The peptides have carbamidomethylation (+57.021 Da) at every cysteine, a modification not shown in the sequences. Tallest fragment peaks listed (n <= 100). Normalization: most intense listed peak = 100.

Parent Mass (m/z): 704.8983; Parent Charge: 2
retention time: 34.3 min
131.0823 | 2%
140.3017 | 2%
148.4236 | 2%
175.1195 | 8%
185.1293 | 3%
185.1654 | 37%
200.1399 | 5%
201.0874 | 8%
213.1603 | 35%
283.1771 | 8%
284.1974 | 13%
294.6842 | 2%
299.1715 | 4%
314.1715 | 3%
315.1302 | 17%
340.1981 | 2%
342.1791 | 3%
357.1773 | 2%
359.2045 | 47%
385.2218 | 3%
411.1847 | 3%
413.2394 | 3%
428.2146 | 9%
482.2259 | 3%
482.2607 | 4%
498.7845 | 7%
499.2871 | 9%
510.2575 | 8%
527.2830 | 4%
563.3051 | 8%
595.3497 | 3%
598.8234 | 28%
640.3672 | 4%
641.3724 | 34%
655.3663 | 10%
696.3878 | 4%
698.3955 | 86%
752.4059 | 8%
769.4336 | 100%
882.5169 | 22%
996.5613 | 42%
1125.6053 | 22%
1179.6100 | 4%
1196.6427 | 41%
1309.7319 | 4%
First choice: VLAENLAGPGKPSR
P(correct): 0.99
Runners-up: -
Modified residues: none; Theoretical neutral mass: 1407.7834 Da; Mass error: -1.0 ppm; Backbone bonds with an ion: 10 of 13; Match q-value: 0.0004; From protein: Titin (Ttn, A2ASS6); Location: 15746-15759; Organism: Mus musculus; Neutral mass: 1407.782 Da; Residues whose order the peaks leave open: P9-K11, P12-S13
Interpreted peaks:
y1: 175.1195
int. LA: 185.1293
a2: 185.1654
int. AE: 201.0874
b2: 213.1603
int. PGK: 283.1771
b3: 284.1974
int. NLA: 299.1715
int. LAE: 314.1715
int. AEN: 315.1302
int. GPGK: 340.1981
y3-17: 342.1791
int. ENL: 357.1773
y3: 359.2045
y8(2+): 385.2218
b4: 413.2394
int. LAEN: 428.2146
y10(2+): 498.7845
a5: 499.2871
b5-17: 510.2575
b5: 527.2830
y11(2+): 563.3051
y12(2+): 598.8234
b6: 640.3672
y6: 641.3724
y13(2+): 655.3663
precursor-17(2+): 696.3878
y7: 698.3955
y8-17: 752.4059
y8: 769.4336
y9: 882.5169
y10: 996.5613
y11: 1125.6053
y12-17: 1179.6100
y12: 1196.6427
y13: 1309.7319

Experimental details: The sample is from Mus musculus. Sample details: material: soleus muscle fiber sarcoplasm, laser-microdissected; extract: tryptic digest. Protease for the digest: trypsin. What were the spectra measured on? Q Exactive.